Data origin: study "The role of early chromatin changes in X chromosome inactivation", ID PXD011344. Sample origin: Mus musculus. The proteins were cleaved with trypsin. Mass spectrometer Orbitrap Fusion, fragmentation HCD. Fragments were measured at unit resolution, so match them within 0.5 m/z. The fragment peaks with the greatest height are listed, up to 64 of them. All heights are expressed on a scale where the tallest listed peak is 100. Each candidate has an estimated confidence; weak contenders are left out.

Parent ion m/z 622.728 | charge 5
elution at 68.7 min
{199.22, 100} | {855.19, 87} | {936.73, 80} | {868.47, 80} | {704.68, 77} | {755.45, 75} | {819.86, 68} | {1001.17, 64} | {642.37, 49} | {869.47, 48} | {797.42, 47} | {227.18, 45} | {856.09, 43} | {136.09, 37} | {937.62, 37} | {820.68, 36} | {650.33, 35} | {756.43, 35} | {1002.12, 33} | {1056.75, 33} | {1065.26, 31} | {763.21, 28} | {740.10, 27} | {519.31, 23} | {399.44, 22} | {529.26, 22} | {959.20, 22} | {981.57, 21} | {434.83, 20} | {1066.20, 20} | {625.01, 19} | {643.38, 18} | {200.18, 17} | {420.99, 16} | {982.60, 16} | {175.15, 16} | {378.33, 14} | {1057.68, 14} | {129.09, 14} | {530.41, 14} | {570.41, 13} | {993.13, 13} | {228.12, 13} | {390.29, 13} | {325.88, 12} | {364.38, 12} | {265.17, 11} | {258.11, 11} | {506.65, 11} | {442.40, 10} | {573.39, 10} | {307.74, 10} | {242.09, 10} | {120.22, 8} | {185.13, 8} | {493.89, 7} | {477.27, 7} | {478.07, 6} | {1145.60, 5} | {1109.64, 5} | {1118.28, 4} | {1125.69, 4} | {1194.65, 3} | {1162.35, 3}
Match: LLAARDDLLQEYTEQRLNVAFMESKR (99%)
Modifications: none; Calculated monoisotopic mass: 3108.6026 Da; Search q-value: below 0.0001; Protein match: Supervillin (Svil, Q8K4L3); Order not shown by the fragments: R5-D7, T13-E14, Q15-R16, L17-A20, S24-K25
Peaks accounted for:
{199.22, 100} a2+ | {855.19, 87} y14++ | {936.73, 80} y15++ | {868.47, 80} y7+ or b8+ | {704.68, 77} ? | {755.45, 75} b7+ | {819.86, 68} ? | {1001.17, 64} y16++ | {642.37, 49} ? | {869.47, 48} ? | {797.42, 47} y6+ | {227.18, 45} b2+ | {856.09, 43} ? | {136.09, 37} imm(Y) | {937.62, 37} ? | {820.68, 36} ? | {650.33, 35} y5+ | {756.43, 35} b7+ iso1 | {1002.12, 33} ? | {1056.75, 33} ? | {1065.26, 31} y17++ | {763.21, 28} ? | {740.10, 27} y12++ | {519.31, 23} y4+ | {399.44, 22} y6++ | {529.26, 22} ? | {959.20, 22} ? | {981.57, 21} b9+ | {434.83, 20} b8++ or y7++ | {1066.20, 20} ? | {625.01, 19} y15+++ | {643.38, 18} ? | {200.18, 17} ? | {420.99, 16} ? | {982.60, 16} b9+ iso1 | {175.15, 16} y1+ | {378.33, 14} b7++ | {1057.68, 14} ? | {129.09, 14} ? | {530.41, 14} ? | {570.41, 13} y14+++ | {993.13, 13} ? | {228.12, 13} ? | {390.29, 13} y3+ | {325.88, 12} y5++ | {364.38, 12} ? | {265.17, 11} ? | {258.11, 11} ? | {506.65, 11} ? | {442.40, 10} ? | {573.39, 10} ? | {307.74, 10} ? | {242.09, 10} ? | {120.22, 8} imm(F) | {185.13, 8} b4++ | {493.89, 7} ? | {477.27, 7} ? | {478.07, 6} ? | {1145.60, 5} ? | {1109.64, 5} b10+ | {1118.28, 4} ? | {1125.69, 4} ? | {1194.65, 3} y10+ | {1162.35, 3} ?